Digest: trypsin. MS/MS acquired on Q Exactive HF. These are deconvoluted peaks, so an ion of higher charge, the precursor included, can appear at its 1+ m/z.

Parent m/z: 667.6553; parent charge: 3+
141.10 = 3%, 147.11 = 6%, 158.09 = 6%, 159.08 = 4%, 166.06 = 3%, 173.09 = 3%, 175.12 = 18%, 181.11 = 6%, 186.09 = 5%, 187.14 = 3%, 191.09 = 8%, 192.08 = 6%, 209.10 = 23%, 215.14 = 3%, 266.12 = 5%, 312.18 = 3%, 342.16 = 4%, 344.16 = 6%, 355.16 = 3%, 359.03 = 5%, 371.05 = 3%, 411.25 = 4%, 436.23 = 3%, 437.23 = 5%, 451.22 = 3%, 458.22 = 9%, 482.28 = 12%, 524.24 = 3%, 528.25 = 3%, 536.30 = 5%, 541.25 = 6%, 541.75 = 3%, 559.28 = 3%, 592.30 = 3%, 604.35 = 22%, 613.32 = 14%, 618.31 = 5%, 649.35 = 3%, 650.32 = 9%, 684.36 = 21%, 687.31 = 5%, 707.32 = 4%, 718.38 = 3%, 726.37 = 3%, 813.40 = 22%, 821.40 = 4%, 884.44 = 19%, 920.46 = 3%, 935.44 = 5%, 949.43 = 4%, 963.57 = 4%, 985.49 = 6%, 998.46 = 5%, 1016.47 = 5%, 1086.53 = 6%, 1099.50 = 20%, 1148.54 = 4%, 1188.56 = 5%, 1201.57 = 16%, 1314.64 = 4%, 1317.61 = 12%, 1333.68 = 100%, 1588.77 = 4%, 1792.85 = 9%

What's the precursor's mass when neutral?
Evaluating 3 × (m/z − 1.00728) gives 1999.944 Da.

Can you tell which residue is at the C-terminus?
R (arginine).

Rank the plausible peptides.
AHGFHHLDTTAEAMAVHR, 99%

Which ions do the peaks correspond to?
y1-17 158.09
internal TA 173.09
y1 175.12
a2 181.11
b2 209.10
b3 266.12
y2 312.18
internal HGF 342.16
b6(2+) 344.16
y3 411.25
b8(2+) 458.22
y4 482.28
y5 613.32
y6 684.36
b6 687.31
y13(2+) 726.37
y7 813.40
y8 884.44
y9 985.49
b9-18 998.46
b9 1016.47
y10 1086.53
b10-18 1099.50
b11 1188.56
y11 1201.57
y12 1314.64
b12 1317.61
y14 1588.77
y16 1792.85

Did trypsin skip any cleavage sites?
No, none.

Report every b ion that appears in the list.
b2, b3, b6, b8, b9, b11 and b12.

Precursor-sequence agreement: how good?
Expected m/z 667.6551; deviation +0.3 ppm.